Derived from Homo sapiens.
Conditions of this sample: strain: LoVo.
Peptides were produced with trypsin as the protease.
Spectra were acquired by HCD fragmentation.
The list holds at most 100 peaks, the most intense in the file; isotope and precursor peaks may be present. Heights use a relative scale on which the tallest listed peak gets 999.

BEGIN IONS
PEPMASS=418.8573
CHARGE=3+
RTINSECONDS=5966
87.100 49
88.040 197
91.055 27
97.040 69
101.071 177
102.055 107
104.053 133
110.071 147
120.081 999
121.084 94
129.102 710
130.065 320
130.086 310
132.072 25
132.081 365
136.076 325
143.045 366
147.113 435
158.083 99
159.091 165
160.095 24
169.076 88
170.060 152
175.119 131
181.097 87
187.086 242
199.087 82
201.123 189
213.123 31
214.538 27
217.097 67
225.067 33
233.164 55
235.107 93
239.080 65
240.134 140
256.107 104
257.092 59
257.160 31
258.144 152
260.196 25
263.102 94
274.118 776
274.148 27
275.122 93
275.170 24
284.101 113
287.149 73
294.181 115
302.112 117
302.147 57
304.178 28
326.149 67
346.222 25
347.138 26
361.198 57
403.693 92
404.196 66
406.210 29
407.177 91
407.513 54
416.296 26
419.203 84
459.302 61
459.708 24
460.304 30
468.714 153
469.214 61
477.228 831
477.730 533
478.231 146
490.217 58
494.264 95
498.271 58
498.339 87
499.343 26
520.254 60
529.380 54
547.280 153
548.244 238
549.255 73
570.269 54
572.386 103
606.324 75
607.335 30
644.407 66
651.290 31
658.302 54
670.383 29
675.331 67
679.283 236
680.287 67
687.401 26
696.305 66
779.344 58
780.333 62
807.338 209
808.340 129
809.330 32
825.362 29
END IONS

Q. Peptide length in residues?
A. Its length is 9 residues.

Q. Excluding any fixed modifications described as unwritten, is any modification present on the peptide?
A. Negative.

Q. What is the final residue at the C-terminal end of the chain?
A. That is lysine (K).

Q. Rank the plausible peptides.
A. DWFRDEMQK (99%)

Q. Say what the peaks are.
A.
120.081: imm F
477.228: y7^2
274.118: a2
129.102: y1-18
477.730: y7^2 iso1
147.113: y1
130.086: y1-17
548.244: int(FRDE)
88.040: a1
101.071: imm Q
159.091: imm W
468.714: y7-17^2
258.144: y2-17
478.231: y7^2 iso2
104.053: imm M
302.112: b2
284.101: b2-18
102.055: imm E
121.084: imm F iso1
275.122: a2 iso1
403.693: y6^2
419.203: int(FRD)
404.196: y6^2 iso1
469.214: y7-17^2 iso1
570.269: y8^2
257.160: y2-18
406.210: y3
160.095: imm W iso1
275.170: y2

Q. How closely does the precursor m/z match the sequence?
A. Calculated m/z 418.8572 implies an error of +0.1 ppm.